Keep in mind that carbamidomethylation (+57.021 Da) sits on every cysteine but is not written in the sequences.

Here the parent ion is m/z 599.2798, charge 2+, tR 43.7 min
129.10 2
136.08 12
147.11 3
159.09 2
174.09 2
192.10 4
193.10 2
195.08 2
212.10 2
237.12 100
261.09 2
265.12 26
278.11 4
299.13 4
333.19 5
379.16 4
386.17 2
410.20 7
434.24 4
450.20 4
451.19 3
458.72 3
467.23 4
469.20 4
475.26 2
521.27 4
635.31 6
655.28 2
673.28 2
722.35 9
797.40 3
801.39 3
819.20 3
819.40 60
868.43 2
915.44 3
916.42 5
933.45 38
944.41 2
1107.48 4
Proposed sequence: TYNPSNSTWK
Est. probability: 99%
Molecular formula: C53H76N14O18 | Monoisotopic mass: 1196.5462 Da | Explained intensity: 88% | Bond coverage: 8 of 9 | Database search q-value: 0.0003 | Protein match: Tardigrade-unique protein with predicted mitochondria targeting peptide 3 (ATPM3, A0A0E3VIU6) | Position in protein: 874-883 | Organism: Ramazzottius varieornatus | Order taken from the database: T1-Y2
Annotation:
- y(1), 147.11
- y(2), 333.19
- y(3), 434.24
- y(4), 521.27
- y(5), 635.31
- y(6), 722.35
- y(7), 819.40
- y(7)²⁺, 410.20
- y(8), 933.45
- y(8)²⁺, 467.23
- b(2), 265.12
- b(3), 379.16
- y(1)-H2O, 129.10
- y(7)-H2O, 801.39
- y(8)-H2O, 915.44
- y(8)-NH3, 916.42
- y(8)-NH3²⁺, 458.72
- a(2), 237.12
- int NP, 212.10
- int YN, 278.11
- int NPS, 299.13
- int PSNS, 386.17
- imm Y, 136.08
- imm W, 159.09

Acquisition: Species listed for the study: Ramazzottius varieornatus and Hypsibius exemplaris. The digest was prepared with trypsin. Note that the data were acquired on Orbitrap Exploris 480 with HCD fragmentation.